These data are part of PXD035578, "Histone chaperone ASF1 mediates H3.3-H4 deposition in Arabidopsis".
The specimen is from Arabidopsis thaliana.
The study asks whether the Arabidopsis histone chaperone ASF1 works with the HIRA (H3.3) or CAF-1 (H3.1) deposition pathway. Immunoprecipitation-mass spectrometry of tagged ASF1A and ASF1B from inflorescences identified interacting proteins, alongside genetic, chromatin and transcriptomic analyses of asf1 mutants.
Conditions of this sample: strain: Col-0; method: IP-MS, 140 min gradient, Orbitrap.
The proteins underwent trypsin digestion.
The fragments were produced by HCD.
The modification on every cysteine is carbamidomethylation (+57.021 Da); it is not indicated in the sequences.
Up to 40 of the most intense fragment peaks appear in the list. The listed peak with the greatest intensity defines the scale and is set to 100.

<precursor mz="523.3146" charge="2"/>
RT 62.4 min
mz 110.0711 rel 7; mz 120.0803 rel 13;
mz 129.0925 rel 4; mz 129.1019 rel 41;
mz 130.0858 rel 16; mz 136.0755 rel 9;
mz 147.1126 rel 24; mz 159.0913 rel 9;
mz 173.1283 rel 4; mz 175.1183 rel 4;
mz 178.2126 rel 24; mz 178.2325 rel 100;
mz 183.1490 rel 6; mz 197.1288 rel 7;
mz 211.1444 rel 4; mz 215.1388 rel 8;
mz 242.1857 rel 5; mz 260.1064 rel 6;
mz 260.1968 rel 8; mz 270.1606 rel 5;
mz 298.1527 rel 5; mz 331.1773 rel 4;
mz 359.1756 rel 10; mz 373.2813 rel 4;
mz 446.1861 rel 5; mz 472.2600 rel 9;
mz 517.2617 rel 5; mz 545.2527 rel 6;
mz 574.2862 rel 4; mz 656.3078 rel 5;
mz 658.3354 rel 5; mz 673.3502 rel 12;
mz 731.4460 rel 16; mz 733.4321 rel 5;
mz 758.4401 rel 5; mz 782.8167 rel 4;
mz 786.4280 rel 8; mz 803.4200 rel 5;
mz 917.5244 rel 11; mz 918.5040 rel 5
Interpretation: KWGAMVIIK
Probability: 99%
Could also be: none found
Modified residues: none | Elemental formula: C50H84N12O10S | Mass error: -0.7 ppm | Matched intensity: 43% | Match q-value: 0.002 | Measured neutral mass: 1044.615 Da
Fragment matches: [(147.1126, "y1+"), (260.1968, "y2+"), (373.2813, "y3+"), (731.4460, "y7+"), (917.5244, "y8+"), (574.2862, "b5+"), (673.3502, "b6+"), (786.4280, "b7+"), (129.1019, "y1-H2O+"), (130.0858, "y1-NH3+"), (242.1857, "y2-H2O+"), (298.1527, "b2-NH3+"), (758.4401, "a7+"), (260.1064, "internal GAM"), (359.1756, "internal GAMV"), (446.1861, "internal WGAM"), (159.0913, "imm. W")]